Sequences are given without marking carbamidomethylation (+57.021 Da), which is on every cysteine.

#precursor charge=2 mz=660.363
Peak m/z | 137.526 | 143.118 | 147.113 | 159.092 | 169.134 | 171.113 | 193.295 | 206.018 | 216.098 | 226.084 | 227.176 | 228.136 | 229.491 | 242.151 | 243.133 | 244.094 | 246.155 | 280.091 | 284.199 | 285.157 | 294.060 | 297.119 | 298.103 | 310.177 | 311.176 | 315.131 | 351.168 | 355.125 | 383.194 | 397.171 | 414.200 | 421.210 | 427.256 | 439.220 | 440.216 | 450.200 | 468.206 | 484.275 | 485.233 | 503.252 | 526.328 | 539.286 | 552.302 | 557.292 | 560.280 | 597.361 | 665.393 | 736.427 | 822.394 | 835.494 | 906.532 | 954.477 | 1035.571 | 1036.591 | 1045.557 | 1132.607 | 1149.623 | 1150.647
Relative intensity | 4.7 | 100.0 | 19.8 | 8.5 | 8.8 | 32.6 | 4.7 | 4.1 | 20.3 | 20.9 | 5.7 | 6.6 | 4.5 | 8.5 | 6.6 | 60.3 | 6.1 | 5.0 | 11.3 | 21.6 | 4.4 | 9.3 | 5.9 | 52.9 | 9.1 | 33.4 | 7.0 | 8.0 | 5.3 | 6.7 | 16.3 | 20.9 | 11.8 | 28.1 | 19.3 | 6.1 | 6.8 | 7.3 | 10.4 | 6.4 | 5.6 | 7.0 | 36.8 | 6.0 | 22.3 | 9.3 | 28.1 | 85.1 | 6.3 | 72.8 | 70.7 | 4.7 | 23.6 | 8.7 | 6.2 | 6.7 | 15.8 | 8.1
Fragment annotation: 147.113 = y1, 310.177 = y2, 439.220 = y3, 552.302 = y4, 665.393 = y5, 736.427 = y6, 835.494 = y7, 906.532 = y8, 1035.571 = y9, 1149.623 = y10, 171.113 = b2, 285.157 = b3, 414.200 = b4, 485.233 = b5, 421.210 = y3-H2O, 397.171 = b4-NH3, 468.206 = b5-NH3, 143.118 = a2, 216.098 = int. NE-CO, 226.084 = int. NE-H2O, 227.176 = int. LL, 228.136 = int. LN, 242.151 = int. AVA, 243.133 = int. LE, 244.094 = int. NE, 284.199 = int. VAL, 297.119 = int. NEA-H2O, 315.131 = int. NEA, 427.256 = int. ALLE
Putative peptide: GLNEAVALLEYK
Match confidence: almost certain
Calculated mass: 1318.7133 Da
Bond coverage: 10 of 11
Neutral mass: 1318.711 Da
Residues whose order the peaks leave open: G1-L2

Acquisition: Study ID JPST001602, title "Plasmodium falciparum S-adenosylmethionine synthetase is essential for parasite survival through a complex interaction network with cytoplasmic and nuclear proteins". Protein cleavage by trypsin. MS/MS fragmentation: HCD.